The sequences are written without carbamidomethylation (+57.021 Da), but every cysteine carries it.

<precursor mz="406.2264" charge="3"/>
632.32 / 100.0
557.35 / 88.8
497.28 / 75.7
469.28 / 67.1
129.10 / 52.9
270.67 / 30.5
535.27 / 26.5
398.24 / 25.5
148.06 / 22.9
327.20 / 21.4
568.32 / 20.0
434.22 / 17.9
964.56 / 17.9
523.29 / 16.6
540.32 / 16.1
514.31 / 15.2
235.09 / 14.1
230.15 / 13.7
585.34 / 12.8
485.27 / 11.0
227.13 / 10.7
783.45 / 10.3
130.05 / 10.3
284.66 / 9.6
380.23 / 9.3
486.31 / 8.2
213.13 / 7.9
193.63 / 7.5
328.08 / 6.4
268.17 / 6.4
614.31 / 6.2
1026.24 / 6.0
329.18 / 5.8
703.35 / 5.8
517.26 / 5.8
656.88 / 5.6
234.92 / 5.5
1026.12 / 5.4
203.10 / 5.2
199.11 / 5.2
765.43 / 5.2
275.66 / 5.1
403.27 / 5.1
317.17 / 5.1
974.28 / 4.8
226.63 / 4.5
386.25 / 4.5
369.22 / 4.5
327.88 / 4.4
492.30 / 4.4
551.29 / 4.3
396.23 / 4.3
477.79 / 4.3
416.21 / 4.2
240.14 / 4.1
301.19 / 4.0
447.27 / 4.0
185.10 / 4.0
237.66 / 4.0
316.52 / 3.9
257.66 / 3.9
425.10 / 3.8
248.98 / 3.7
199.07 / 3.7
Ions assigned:
- y1-H2O, 130.05
- y1, 148.06
- b3 2+, 193.63
- int PT, 199.11
- int TK, 230.15
- y2, 235.09
- b4 2+, 257.66
- b2-NH3, 268.17
- b5-NH3 2+, 284.66
- int TKA, 301.19
- int PTK, 327.20
- b3-NH3, 369.22
- b3, 386.25
- int APTK, 398.24
- y8 2+, 416.21
- y4, 434.22
- b8-H2O 2+, 447.27
- int PTKAS, 485.27
- a4, 486.31
- b4-NH3, 497.28
- b4, 514.31
- y5-H2O, 517.26
- y5, 535.27
- a5, 557.35
- b5-NH3, 568.32
- b5, 585.34
- y6-H2O, 614.31
- y6, 632.32
- b7-H2O, 765.43
- b7, 783.45
- b9-H2O, 964.56
Peptide candidates: {"KRTQAPTKASE": 0.99}
Calculated mass: 1215.6571 Da
Intensity explained: 64%
Precursor neutral mass: 1215.657 Da
Stretches of unproven order: K1-T3, K8-A9

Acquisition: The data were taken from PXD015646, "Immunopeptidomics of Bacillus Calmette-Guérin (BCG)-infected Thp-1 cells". PMA-differentiated THP-1 cells infected with BCG-GFP; lysis, immunoprecipitation with W6/32 (HLA class I), acid elution, RP-HPLC cleanup into two pooled fractions (odd/even); nanoLC-MS/MS on Orbitrap Fusion Lumos, HCD, searched with no enzyme specificity. Conditions of this sample: organism: Homo sapiens infected with Mycobacterium bovis BCG; strain: THP-1; material: macrophage-like cells (PMA-differentiated); treatment: infection with BCG-GFP; extract: HLA class I-bound peptides (W6/32 immunoprecipitation); fraction: pooled even HPLC fractions. Protease: none. Run on Orbitrap Fusion Lumos.